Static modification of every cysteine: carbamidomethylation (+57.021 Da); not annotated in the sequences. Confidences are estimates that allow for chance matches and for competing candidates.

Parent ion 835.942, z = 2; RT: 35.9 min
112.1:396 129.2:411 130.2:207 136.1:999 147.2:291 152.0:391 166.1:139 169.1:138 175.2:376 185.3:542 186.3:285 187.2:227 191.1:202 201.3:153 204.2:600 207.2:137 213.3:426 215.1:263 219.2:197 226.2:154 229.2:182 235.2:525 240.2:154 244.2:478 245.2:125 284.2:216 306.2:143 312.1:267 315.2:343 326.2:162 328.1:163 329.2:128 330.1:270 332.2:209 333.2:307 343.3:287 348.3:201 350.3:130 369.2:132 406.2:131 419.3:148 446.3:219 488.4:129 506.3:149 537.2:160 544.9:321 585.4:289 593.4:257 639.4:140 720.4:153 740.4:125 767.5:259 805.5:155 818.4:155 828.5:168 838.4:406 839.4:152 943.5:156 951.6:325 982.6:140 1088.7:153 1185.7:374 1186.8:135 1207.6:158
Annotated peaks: y1+ +K = 147.2, y2+ +G = 204.2, y3+ +E = 333.2, y4+ +L = 446.3, y7+ +GYT = 767.5, y8+ +A = 838.4, y9+ +I = 951.6, y10+ +H = 1088.7, y10++ = 544.9, y11+ +P = 1185.7, y11++ = 593.4, b2+ +VD = 215.1, b3+ +I = 328.1, b7+ = 720.4, y1-H2O+ = 129.2, y3-H2O+ = 315.2, b10-H2O+ = 943.5, b12-H2O+ = 1207.6, a8+ = 805.5, imm Y = 136.1, y8+ isotope = 839.4, y11+ isotope = 1186.8
Leading candidate: VDIGTPHIAGYTLEGK
Reliability: firm, 99%
PTMs: none
Elemental formula: C75H119N19O24
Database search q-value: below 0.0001
Protein match: Erythronate-4-phosphate dehydrogenase (pdxB, Q8XCR0)
Residues: 248-263
Organism: Escherichia coli
Observed mass: 1669.869 Da
Order not fixed by the main ion series: V1-D2, G4-T5, G10-T12

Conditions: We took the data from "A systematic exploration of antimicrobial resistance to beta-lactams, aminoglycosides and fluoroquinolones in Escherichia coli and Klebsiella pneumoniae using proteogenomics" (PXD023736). Source organism: Escherichia coli. Conditions of this sample: material: cell pellet; medium: Mueller-Hinton II broth; time: overnight culture. The proteins were cleaved with trypsin. Note that the data were acquired on Orbitrap Fusion Lumos with HCD fragmentation. Low-resolution MS/MS; allow 0.5 m/z on fragment masses.